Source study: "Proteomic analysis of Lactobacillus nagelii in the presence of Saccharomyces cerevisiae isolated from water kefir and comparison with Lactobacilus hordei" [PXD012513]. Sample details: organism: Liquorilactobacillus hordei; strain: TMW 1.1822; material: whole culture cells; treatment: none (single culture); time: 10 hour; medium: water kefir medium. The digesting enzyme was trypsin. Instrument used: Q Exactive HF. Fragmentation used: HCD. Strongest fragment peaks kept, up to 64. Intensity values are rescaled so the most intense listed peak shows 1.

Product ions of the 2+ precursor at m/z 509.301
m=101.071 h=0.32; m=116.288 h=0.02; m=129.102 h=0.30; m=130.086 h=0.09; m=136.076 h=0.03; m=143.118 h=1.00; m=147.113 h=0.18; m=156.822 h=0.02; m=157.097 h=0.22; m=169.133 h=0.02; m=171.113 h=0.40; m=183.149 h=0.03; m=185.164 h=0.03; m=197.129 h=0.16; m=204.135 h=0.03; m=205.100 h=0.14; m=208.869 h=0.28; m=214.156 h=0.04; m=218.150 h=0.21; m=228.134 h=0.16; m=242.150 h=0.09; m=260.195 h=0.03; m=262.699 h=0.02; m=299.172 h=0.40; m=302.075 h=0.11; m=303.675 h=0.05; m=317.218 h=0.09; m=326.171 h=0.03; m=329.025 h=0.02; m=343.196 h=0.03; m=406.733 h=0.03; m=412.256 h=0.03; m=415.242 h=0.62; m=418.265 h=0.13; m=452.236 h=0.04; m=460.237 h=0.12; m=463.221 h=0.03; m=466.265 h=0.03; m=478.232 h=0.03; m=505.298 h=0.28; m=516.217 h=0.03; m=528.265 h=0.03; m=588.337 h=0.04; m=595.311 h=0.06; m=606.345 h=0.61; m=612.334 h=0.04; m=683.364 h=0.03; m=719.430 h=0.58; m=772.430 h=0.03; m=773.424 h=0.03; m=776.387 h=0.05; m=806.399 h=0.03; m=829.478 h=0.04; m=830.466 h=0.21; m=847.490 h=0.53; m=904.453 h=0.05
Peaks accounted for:
ion	m/z
y1 +K	147.113
y2 +A	218.150
y3 +V	317.218
y4 +T	418.265
y5 +S	505.298
y6 +T	606.345
y6^2	303.675
y7 +L	719.430
y8 +Q	847.490
b2 +AV	171.113
b3 +Q	299.172
b4 +L	412.256
y1-H2O	129.102
y1-NH3	130.086
y6-H2O	588.337
y8-H2O	829.478
y8-NH3	830.466
y8-H2O^2	415.242
a2	143.118
int(QL-CO)	214.156
int(VQ)	228.134
int(QL)	242.150
int(QLT)	343.196
Imm-Q	101.071
ID: AVQLTSTVAK, probability 99%
Molecular formula: C44H80N12O15
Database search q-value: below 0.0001
Species: Liquorilactobacillus hordei